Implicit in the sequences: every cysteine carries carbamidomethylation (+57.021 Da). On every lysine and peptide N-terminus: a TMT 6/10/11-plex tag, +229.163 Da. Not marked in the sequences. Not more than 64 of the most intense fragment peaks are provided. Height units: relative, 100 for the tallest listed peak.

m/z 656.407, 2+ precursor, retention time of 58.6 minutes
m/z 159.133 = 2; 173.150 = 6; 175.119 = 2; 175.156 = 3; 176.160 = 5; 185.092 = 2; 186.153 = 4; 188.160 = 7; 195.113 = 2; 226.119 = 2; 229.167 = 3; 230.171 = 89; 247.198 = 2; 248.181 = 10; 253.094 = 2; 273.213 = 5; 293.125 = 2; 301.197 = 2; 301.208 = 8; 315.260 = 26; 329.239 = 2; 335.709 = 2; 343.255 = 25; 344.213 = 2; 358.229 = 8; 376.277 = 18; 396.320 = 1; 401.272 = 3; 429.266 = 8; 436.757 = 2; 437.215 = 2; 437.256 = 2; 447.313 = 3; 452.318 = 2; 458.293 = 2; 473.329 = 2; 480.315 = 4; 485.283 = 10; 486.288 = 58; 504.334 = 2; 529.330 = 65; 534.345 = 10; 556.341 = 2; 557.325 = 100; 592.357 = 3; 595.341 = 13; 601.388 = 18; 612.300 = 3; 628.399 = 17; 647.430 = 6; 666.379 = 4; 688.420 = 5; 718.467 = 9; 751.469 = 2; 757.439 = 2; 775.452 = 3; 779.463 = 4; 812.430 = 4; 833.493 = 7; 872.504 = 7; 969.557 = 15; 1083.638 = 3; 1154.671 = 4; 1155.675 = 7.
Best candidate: LPPSSPQK (0.99)
Modified residues: only the fixed ones
Chemical formula: C54[13C]8H104N12[15N]2O16
Explained intensity: 34%
Bonds covered: 7 of 7
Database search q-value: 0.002
From protein: SRC kinase signaling inhibitor 1 (Srcin1, Q9QWI6)
Location: 536-543
Taxon: Mus musculus
Measured neutral mass: 1310.799 Da
Residues the ladder does not order: none
Ions assigned: 230.171 intact tag; 315.260 a1; 335.709 y4-H2O(2+); 343.255 b1; 376.277 y1; 436.757 y6(2+); 485.283 y7(2+); 504.334 y2; 601.388 y3; 688.420 y4; 757.439 y5-H2O; 775.452 y5; 872.504 y6; 969.557 y7
Probable co-eluting peptide: LHDALSAK (2+, m/z 656.91): 447.313 y2; 480.315 b2; 534.345 y3; 595.341 b3; 647.430 y4; 666.379 b4; 718.467 y5; 779.463 b5; 833.493 y6

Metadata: The analysed material came from Mus musculus. Recorded for this sample: material: spinal cord, Triton X-100 insoluble fraction; extract: 0.5% Triton X-100 insoluble fraction. Digestion: trypsin. Mass spectrometer: Orbitrap Fusion Lumos.